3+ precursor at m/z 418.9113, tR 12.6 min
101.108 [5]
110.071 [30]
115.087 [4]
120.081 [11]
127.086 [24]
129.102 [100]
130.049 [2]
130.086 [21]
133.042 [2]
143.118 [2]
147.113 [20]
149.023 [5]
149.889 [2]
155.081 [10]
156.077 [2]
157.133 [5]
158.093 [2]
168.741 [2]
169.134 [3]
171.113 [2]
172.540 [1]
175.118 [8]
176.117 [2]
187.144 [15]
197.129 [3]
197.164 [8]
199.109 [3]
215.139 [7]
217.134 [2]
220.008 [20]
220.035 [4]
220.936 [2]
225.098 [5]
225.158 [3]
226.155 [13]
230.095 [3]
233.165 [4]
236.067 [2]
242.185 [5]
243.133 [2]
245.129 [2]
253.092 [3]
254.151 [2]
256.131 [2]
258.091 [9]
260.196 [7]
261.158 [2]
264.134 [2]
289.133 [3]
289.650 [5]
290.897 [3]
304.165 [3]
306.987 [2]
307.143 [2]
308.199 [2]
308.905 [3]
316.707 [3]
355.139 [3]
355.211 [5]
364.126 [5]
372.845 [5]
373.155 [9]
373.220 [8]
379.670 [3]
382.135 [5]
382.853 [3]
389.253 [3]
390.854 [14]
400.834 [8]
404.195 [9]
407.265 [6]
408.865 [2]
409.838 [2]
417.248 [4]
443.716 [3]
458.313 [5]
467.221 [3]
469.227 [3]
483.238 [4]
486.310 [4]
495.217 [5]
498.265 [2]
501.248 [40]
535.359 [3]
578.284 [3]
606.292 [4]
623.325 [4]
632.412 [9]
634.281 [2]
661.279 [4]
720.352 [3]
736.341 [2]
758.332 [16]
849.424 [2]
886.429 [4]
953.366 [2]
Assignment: KLEDHPKFLK, probability 99%
Mods: none | Elemental formula: C59H95N15O15 | Monoisotopic mass: 1253.7132 Da | Mass error: -0.9 ppm | Share of listed intensity explained: 42% | Bonds covered: 6 of 9 | Protein match: Elongation factor 1-alpha (TEF1, P02994) | Residues: 384-393 | Precursor neutral mass: 1253.712 Da
Peak labels: y(1) = 147.113, y(2) = 260.196, y(3) = 407.265, y(4) = 535.359, y(5) = 632.412, y(5)^2 = 316.707, b(2) = 242.185, b(8)^2 = 498.265, y(1)-H2O = 129.102, y(1)-NH3 = 130.086, y(3)-H2O = 389.253, y(5)-NH3^2 = 308.199, b(2)-NH3 = 225.158, b(4)-NH3 = 469.227, b(5)-NH3 = 606.292, a(1) = 101.108, int. EDH-H2O = 364.126, int. PKF = 373.220, int. EDH = 382.135, int. PKFL = 486.310, int. LEDH = 495.217, immonium H = 110.071, immonium F = 120.081

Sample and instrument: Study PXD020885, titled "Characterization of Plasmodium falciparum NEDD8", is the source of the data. Sample from Saccharomyces cerevisiae. The digestion used trypsin. The mass spectrometer used was Q Exactive HF, with HCD as the fragmentation method.